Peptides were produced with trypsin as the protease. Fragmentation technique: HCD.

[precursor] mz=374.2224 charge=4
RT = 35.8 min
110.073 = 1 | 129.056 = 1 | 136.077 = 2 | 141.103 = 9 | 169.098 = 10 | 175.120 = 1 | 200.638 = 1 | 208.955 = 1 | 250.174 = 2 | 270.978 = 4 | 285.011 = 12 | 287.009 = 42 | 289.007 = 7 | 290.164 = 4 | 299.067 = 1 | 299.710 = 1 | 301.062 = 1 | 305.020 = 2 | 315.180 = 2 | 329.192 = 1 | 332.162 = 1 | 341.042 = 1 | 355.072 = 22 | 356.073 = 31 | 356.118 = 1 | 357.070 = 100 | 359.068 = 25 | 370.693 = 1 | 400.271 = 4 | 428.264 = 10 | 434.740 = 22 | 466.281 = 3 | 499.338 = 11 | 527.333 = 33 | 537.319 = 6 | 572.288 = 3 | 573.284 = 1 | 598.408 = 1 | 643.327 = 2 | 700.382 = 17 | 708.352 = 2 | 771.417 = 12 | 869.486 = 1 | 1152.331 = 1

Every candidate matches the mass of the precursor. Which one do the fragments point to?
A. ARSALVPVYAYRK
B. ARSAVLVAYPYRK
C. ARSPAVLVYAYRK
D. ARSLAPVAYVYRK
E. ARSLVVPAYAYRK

Result: E, ARSLVVPAYAYRK.

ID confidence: 0.99
Labelled peaks: immonium Y 136.077, y7^3 290.164, b3 315.180, internal PAY 332.162, a4 400.271, b4 428.264, y7^2 434.740, y3 466.281, a5 499.338, b5 527.333, y4 537.319, y5 700.382, y6 771.417